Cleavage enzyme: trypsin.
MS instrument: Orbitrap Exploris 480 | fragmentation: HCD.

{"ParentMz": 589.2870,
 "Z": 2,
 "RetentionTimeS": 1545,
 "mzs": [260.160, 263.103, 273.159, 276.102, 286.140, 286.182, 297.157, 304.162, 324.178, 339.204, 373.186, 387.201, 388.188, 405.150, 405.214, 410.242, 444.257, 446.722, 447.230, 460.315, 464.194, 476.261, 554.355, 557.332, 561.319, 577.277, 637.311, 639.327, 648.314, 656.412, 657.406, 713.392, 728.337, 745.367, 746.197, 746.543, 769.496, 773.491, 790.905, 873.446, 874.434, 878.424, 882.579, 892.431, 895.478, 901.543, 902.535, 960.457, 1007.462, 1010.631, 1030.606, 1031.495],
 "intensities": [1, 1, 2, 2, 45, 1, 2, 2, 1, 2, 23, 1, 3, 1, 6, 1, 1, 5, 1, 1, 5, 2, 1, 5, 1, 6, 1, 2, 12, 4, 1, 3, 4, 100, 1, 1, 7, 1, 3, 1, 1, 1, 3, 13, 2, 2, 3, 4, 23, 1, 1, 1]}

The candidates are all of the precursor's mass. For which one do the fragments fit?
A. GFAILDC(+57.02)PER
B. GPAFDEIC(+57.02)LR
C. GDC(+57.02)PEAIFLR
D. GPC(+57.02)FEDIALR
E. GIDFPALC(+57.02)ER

E, peptide GIDFPALC(+57.02)ER. Matches (b and y ions) = 1 for A, 2 for B, 0 for C, 0 for D and 10 for E.

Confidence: 99%
Ions assigned:
y2: 304.162
y3: 464.194
y4: 577.277
y5: 648.314
y6: 745.367
y6^2: 373.186
y7: 892.431
y7^2: 446.722
y8: 1007.462
b3: 286.140
y6-NH3: 728.337
internal DF: 263.103